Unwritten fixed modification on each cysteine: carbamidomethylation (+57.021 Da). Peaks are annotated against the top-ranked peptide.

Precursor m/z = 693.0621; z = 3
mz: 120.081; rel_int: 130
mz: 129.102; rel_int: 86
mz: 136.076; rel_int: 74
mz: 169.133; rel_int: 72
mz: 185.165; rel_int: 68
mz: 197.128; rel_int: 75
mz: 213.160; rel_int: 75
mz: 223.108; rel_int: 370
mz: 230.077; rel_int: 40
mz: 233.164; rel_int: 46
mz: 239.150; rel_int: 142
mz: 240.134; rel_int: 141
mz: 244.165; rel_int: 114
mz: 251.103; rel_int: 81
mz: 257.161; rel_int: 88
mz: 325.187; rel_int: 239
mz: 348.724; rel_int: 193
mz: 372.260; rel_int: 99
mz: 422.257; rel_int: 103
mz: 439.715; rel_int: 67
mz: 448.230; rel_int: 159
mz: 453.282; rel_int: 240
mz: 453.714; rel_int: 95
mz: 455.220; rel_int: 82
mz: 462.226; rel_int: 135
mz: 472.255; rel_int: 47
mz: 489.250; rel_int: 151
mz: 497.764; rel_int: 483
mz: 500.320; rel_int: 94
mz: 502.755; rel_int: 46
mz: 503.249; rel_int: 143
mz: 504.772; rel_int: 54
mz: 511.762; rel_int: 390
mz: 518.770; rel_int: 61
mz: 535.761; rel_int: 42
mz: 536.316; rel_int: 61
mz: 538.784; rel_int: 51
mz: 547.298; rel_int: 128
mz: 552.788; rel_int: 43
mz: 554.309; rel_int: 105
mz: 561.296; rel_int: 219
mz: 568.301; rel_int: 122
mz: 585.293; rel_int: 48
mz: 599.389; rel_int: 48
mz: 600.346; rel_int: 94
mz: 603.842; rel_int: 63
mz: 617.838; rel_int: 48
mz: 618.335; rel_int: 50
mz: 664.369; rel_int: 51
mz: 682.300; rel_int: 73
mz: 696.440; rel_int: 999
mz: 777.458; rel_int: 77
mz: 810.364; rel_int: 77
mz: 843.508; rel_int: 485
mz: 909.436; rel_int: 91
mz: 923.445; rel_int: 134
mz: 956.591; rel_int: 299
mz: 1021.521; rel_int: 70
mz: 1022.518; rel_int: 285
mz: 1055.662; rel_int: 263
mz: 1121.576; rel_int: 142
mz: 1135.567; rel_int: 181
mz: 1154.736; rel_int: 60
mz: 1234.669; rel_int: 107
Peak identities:
y2+ 244.165
y3+ 372.260
y4+ 500.320
y5+ 599.389
y6+ 696.440
y6++ 348.724
y7+ 843.508
y7++ 422.257
y8+ 956.591
y9+ 1055.662
y10+ 1154.736
b6+ 682.300
b7+ 810.364
b8+ 923.445
b8++ 462.226
b9+ 1022.518
b9++ 511.762
b10+ 1121.576
b10++ 561.296
b11+ 1234.669
b11++ 617.838
y1-H2O+ 129.102
b8-NH3++ 453.714
b9-H2O++ 502.755
b9-NH3++ 503.249
b10-NH3++ 552.788
internal PV-CO 169.133
internal LV-CO 185.165
internal PV 197.128
internal LV 213.160
internal QK 257.161
internal PVQ 325.187
internal PVQK 453.282
internal FPVQ 472.255
imm. F 120.081
b11++ iso1 618.335
Candidate peptides: {"PPEKDDQLVVLFPVQKPK": "99%"}
Modifications: none
Calculated mass: 2076.1619 Da
Mass error: +1.2 ppm
Protein match: Proline-rich acidic protein 1 (PRAP1, Q96NZ9)
Protein positions: 52-69
Taxon: Homo sapiens
Residues whose order the peaks leave open: P1-D6, P17-K18

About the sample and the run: Origin (species): Homo sapiens. Fragmentation was done with HCD.